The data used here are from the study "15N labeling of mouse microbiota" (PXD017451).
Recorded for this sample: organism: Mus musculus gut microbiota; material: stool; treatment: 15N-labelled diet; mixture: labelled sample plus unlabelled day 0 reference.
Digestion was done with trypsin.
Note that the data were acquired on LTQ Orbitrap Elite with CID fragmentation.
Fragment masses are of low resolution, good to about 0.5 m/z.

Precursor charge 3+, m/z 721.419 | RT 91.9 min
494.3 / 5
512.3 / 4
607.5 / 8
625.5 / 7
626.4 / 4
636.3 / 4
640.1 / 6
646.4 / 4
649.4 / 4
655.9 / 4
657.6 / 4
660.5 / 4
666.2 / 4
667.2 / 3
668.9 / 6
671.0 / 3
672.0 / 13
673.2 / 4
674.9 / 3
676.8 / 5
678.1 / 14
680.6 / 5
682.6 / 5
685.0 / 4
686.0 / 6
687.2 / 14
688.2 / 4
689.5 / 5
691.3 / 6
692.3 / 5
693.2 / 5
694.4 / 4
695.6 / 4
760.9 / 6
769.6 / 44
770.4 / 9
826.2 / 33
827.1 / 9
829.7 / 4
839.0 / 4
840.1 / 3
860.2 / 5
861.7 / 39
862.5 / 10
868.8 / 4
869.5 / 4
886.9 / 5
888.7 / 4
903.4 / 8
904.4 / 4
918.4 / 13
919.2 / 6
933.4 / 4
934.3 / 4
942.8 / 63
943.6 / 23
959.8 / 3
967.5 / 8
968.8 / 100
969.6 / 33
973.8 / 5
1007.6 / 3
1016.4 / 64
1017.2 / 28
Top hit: LITLAIPVNKPGRFESFFL
Assignment confidence: 99%
Share of listed intensity explained: 53%; Backbone bonds with an ion: 8 of 18; Neutral mass: 2161.235 Da; Specificity: one end was not made by the enzyme
Peaks accounted for: 968.8 (y17^2); 1016.4 (b18^2); 942.8 (b17^2); 769.6 (y13^2); 861.7 (y15^2); 826.2 (y14^2); 687.2 (b13^2); 918.4 (y16^2); 607.5 (b6-18); 625.5 (b6); 512.3 (b5)